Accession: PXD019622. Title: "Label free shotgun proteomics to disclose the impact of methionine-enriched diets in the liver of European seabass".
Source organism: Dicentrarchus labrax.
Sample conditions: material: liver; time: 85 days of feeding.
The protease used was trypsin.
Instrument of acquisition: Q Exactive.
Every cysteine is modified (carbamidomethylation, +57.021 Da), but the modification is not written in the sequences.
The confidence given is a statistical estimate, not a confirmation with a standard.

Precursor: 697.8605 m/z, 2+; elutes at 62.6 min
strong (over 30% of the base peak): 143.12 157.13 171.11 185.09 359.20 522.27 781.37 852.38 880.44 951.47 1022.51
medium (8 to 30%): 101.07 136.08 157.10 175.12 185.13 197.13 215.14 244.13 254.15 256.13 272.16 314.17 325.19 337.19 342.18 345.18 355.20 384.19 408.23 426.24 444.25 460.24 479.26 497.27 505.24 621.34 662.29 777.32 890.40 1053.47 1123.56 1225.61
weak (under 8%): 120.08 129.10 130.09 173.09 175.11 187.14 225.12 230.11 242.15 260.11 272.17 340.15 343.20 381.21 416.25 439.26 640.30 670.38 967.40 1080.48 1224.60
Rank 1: GITTAAVCVYPSR (almost certain, 99%)
Mods: only the fixed ones
Intensity explained: 68%
Bonds covered: 10 of 12
Observed mass: 1393.706 Da
Residues the ladder does not order: G1-I2, P11-S12
Matched peaks: 175.12 = y1, 359.20 = y3, 522.27 = y4, 621.34 = y5, 781.37 = y6, 880.44 = y7, 951.47 = y8, 1022.51 = y9, 1123.56 = y10, 1224.60 = y11, 171.11 = b2, 272.16 = b3, 444.25 = b5, 342.18 = y3-NH3, 505.24 = y4-NH3, 254.15 = b3-H2O, 355.20 = b4-H2O, 426.24 = b5-H2O, 497.27 = b6-H2O, 143.12 = a2, 416.25 = a5, 157.10 = int PS-CO, 173.09 = int TA, 185.09 = int PS, 187.14 = int IT-CO, 197.13 = int IT-H2O, 215.14 = int IT, 242.15 = int AAV, 244.13 = int TAA, 260.11 = int VC, 343.20 = int TAAV, 345.18 = int TTAA, 136.08 = imm. Y, 1225.61 = y11 13C